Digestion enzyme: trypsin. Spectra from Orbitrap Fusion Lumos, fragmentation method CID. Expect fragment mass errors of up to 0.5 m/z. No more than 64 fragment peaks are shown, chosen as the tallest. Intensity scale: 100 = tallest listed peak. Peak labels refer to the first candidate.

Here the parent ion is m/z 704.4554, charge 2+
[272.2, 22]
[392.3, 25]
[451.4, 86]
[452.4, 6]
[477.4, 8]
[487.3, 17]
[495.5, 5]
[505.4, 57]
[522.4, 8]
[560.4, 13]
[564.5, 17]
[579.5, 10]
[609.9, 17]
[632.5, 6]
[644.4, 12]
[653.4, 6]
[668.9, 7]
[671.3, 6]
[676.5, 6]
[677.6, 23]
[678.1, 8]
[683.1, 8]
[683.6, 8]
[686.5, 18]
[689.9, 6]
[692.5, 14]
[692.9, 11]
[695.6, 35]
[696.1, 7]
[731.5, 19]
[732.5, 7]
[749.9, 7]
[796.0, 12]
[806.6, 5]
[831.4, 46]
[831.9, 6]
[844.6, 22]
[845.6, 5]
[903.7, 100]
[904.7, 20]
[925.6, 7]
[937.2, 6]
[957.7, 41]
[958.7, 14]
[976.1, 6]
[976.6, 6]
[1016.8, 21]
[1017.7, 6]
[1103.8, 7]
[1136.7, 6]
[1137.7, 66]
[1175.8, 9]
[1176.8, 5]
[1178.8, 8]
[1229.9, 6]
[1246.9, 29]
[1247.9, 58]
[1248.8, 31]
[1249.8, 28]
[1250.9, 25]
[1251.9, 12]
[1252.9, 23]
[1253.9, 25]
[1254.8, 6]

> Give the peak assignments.
y1 (451.4) | y2 (564.5) | y3 (677.6) | y4 (806.6) | y5 (903.7) | y6 (1016.8) | b1 (392.3) | b2 (505.4) | b4 (731.5) | b5 (844.6) | b6 (957.7) | b2-H2O (487.3) | a2 (477.4) | prec-H2O++ (695.6) | b4 M+1 (732.5) | b5 M+1 (845.6) | y5 M+1 (904.7) | b6 M+1 (958.7) | y6 M+1 (1017.7)

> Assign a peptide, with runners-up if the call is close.
(+304.21)-SLPELIK(+304.21), probability 90%; else (+304.21)-SLPEILK(+304.21), probability 10%
Mass alone cannot separate the I and L versions.

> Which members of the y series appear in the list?
y1, y2, y3, y4, y5 and y6.

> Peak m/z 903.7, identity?
m/z 903.7 is assigned as y5, that is, the last 5 residues (PELIK), charge 1+.

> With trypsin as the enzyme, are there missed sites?
The peptide contains none.